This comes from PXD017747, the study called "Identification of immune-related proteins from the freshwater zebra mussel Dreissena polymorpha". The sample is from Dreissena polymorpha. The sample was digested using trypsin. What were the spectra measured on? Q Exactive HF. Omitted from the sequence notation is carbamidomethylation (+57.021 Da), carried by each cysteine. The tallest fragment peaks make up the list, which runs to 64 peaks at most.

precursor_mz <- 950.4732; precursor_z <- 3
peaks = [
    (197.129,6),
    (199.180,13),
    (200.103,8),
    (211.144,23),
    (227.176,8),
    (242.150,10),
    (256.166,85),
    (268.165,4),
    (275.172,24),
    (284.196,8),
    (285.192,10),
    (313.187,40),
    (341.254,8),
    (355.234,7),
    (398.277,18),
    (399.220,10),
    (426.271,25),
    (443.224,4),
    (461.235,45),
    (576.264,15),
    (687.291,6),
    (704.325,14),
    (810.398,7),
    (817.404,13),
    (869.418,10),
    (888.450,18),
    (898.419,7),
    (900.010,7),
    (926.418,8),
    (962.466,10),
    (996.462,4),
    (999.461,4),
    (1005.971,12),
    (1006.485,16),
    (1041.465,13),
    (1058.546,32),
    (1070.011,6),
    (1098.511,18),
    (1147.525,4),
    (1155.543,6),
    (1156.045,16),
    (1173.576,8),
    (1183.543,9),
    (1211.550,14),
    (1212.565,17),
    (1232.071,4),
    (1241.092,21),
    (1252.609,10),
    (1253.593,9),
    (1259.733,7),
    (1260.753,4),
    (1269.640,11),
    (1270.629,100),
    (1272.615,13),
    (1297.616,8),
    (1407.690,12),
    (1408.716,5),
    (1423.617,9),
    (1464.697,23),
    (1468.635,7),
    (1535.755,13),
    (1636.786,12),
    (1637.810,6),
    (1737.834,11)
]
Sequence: AAIIGLDGGASWTTAGHPN(+0.98)GIALQDGEGAK
Reliability: 0.99
Modifications: deamidation on N19 | Elemental formula: C123H193N35O43 | Monoisotopic mass: 2848.3992 Da | Mass error: -0.5 ppm | Intensity explained: 77% | Cleavages seen: 22 of 29 | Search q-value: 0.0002 | Species: Dreissena polymorpha | Observed mass: 2848.398 Da | Order not fixed by the main ion series: A1-I3, G9-A10, G20-I21, G26-E27, G28-K30
Ions assigned:
* 199.180 = internal II-28
* 227.176 = internal II
* 242.150 = internal LQ
* 256.166 = b_3
* 275.172 = y_3
* 284.196 = internal IIG
* 313.187 = internal ALQ
* 355.234 = internal AIIG
* 398.277 = a_5
* 426.271 = b_5
* 443.224 = y_5-18
* 461.235 = y_5
* 576.264 = y_6
* 687.291 = y_7-17
* 704.325 = y_7
* 810.398 = y_17-17^2
* 817.404 = y_8
* 869.418 = y_18^2
* 888.450 = y_9
* 962.466 = y_19^2
* 1005.971 = y_20^2
* 1058.546 = y_11
* 1070.011 = y_22^2
* 1098.511 = y_23^2
* 1147.525 = y_24-17^2
* 1155.543 = y_12-18
* 1156.045 = y_24^2
* 1173.576 = y_12
* 1212.565 = y_25^2
* 1232.071 = y_26-18^2
* 1241.092 = y_26^2
* 1252.609 = y_13-18
* 1253.593 = y_13-17
* 1270.629 = y_13
* 1297.616 = y_27^2
* 1407.690 = y_14
* 1464.697 = y_15
* 1535.755 = y_16
* 1636.786 = y_17
* 1737.834 = y_18